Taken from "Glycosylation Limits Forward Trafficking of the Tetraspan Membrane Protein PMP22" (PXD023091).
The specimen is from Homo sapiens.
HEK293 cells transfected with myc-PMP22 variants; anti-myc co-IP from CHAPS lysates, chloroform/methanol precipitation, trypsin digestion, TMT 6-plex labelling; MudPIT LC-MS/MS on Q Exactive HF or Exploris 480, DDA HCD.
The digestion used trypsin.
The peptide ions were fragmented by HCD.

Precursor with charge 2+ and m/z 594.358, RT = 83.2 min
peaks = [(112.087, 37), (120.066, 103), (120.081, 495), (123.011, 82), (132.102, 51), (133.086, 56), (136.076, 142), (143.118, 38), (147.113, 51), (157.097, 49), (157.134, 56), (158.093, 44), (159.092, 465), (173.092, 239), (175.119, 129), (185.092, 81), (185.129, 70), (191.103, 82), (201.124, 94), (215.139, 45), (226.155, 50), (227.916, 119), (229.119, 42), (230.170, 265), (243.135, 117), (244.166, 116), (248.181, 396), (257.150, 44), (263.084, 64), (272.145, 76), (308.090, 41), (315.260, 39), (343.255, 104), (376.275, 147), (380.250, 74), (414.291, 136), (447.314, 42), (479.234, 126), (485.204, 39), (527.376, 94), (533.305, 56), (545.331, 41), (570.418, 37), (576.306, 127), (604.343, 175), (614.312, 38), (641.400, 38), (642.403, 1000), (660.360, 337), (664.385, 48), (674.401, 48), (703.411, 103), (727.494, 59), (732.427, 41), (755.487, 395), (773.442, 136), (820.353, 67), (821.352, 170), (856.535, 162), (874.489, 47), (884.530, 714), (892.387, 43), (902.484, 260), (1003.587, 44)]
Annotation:
120.07,y1
173.09,y2-H2O
191.10,y2
230.17,whole tag
315.26,a1
343.26,b1
414.29,b2
527.38,b3
642.40,b4
727.49,a5
755.49,b5
856.54,a6
884.53,b6
Putative IDs:
1) [TMT6plex]-LALDIEIAT (50%)
2) [TMT6plex]-LALDLEIAT (50%)